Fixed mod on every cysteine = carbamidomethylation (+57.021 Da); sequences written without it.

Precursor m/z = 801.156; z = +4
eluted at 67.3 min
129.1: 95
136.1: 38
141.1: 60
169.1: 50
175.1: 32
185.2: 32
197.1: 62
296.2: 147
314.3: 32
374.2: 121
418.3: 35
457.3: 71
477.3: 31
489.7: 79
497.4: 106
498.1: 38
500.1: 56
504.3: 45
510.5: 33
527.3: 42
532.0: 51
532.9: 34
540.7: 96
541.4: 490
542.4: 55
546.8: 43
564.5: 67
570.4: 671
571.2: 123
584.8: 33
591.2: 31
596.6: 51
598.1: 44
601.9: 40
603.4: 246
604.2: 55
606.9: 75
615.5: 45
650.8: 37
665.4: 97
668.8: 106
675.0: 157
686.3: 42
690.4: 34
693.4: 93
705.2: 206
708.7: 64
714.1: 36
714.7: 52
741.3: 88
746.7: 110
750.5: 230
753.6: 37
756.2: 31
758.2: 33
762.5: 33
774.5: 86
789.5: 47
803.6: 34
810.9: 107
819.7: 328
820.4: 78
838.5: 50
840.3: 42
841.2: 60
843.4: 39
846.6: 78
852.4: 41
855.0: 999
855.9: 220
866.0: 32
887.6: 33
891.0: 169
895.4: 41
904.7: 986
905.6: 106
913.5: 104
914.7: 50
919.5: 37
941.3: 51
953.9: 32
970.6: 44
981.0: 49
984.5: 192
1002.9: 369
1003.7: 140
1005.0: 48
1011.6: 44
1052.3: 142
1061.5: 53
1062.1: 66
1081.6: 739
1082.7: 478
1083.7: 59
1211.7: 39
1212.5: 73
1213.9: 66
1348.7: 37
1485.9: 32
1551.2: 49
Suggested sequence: MKETAESHLGQPVTQAVITVPAYFNDAQR, almost certain
Elemental formula: C140H221N39O45S
Explained intensity: 60%
Bonds covered: 13 of 28
Protein match: Chaperone protein DnaK (dnaK, A9W6R7)
Protein's organism: Methylorubrum extorquens
Marked peaks:
136.1  imm Y
374.2  y3
541.4  y9(2+)
570.4  b16(3+)
603.4  y5
604.2  y5 iso1
606.9  b11(2+)
675.0  b19(3+)
690.4  b6
705.2  b13(2+)
746.7  b14-H2O(2+)
750.5  y6
819.7  b15(2+)
855.0  b16(2+)
904.7  b17(2+)
913.5  y7
914.7  y7 iso1
984.5  y8
1002.9  b19-H2O(2+)
1011.6  b19(2+)
1052.3  b20-H2O(2+)
1081.6  y9
1082.7  y9 iso1

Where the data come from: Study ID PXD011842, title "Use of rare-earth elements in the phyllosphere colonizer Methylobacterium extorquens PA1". Material from Methylorubrum extorquens PA1 was analysed. The sample: strain: PA1; material: bacterial cells. Digestion was done with trypsin. Fragmentation by HCD; spectra measured on Orbitrap Fusion. MS2 resolution: low (0.5 m/z tolerance).